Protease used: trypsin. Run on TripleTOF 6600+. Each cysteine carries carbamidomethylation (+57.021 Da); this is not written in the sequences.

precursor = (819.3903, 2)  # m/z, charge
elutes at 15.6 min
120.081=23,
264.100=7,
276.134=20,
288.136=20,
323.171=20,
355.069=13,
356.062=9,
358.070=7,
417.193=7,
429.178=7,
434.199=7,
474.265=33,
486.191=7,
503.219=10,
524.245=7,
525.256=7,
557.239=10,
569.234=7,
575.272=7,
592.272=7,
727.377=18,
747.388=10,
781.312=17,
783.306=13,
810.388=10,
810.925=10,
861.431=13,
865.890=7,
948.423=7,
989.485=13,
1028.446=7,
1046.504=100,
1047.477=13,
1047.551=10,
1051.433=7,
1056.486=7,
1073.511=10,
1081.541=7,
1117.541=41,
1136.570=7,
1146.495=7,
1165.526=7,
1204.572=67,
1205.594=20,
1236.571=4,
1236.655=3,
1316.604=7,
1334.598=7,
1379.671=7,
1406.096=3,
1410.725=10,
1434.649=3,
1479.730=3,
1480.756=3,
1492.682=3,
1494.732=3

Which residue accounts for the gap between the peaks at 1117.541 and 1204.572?
They sit 87.031 apart, and that matches serine (S) (residue mass 87.032).

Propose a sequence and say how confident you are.
GTFQSAGQNCIGIER
Reliability: 0.99

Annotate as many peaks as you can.
120.081 imm F, 276.134 int(FQ), 288.136 b3-H2O+, 434.199 b4+, 474.265 y4+, 503.219 b5-H2O+, 592.272 b6+, 747.388 y6+, 810.388 prec-H2O++, 861.431 y7+, 989.485 y8+, 1046.504 y9+, 1051.433 b10+, 1117.541 y10+, 1146.495 b11-H2O+, 1204.572 y11+, 1316.604 b13-H2O+, 1334.598 b13+, 1479.730 y13+

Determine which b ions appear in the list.
b4, b6, b10 and b13.

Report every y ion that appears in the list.
y4, y6, y7, y8, y9, y10, y11 and y13.